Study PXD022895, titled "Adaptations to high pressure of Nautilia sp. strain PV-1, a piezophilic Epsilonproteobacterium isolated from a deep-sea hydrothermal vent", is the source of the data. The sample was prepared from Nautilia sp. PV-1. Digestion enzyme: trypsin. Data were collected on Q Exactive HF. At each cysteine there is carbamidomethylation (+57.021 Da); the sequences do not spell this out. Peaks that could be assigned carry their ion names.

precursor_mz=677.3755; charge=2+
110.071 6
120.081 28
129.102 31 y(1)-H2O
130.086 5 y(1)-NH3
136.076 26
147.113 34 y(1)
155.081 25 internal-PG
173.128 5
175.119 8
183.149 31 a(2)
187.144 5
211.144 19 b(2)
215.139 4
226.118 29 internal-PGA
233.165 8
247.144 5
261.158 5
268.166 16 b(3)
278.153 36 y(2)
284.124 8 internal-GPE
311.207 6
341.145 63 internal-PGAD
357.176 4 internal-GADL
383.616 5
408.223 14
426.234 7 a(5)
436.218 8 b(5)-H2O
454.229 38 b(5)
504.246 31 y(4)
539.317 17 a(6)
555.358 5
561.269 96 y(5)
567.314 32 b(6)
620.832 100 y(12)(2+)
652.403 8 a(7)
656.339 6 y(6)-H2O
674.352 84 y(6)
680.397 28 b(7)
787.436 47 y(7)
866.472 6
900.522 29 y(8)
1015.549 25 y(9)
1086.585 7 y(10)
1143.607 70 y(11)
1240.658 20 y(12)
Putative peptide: LPGADLILGPEMK - high
Formula: C61H104N14O18S
Calculated mass: 1352.7374 Da
Precursor error: -0.7 ppm
Share of listed intensity explained: 87%
Cleavages seen: 11 of 12
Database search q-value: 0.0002
Stretches of unproven order: P10-E11